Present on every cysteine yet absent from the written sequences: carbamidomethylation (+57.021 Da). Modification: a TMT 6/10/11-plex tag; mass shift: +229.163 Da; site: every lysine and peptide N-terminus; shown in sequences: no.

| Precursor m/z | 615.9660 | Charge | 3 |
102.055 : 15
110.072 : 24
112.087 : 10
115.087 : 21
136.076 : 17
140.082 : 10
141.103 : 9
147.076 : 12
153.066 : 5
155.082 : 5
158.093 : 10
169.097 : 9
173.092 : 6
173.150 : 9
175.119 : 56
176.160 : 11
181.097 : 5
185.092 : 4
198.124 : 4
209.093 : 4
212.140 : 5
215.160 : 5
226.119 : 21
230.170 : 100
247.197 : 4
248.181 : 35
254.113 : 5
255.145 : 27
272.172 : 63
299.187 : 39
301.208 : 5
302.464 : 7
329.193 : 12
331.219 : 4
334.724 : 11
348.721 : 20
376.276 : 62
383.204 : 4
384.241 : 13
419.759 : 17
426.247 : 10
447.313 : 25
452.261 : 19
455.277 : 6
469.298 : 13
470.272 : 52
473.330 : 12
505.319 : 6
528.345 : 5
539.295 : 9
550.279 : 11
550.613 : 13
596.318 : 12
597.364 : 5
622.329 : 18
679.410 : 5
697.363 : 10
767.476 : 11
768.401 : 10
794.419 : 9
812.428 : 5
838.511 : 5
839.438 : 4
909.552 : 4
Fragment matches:
mz,ion
175.119,y1 +R
272.172,y2 +P
470.272,y4 +PT
528.345,b3 +RAA
794.419,b5 +S(+79.97)V
158.093,y1-NH3
255.145,y2-NH3
452.261,y4-H2O
539.295,y5-H3PO4
812.428,y8-H3PO4
597.364,b4-H3PO4
299.187,b4-H3PO4++
348.721,b5-H3PO4++
767.476,b6-H3PO4
384.241,b6-H3PO4++
838.511,b7-H3PO4
419.759,b7-H3PO4++
909.552,b8-H3PO4
455.277,b8-H3PO4++
112.087,imm R-NH3
230.170,tag ion
Putative peptide: RAAS(+79.97)VAAATTS(+79.97)PTPR
Estimated confidence: 85%
Precursor mass error: +0.6 ppm
Bond coverage: 5 of 14
Protein match: Zinc finger protein 652 (ZNF652, Q9Y2D9)
Location: 194-208
Neutral mass: 1844.876 Da
Stretches of unproven order: R1-A3, S4-V5, A6-S11, P12-T13

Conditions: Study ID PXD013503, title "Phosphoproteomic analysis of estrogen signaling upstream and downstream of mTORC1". Origin (species): Homo sapiens. Experimental condition: strain: MCF-7; material: cells; mixed conditions: estrogen; estrogen plus rapamycin. Instrument: Q Exactive.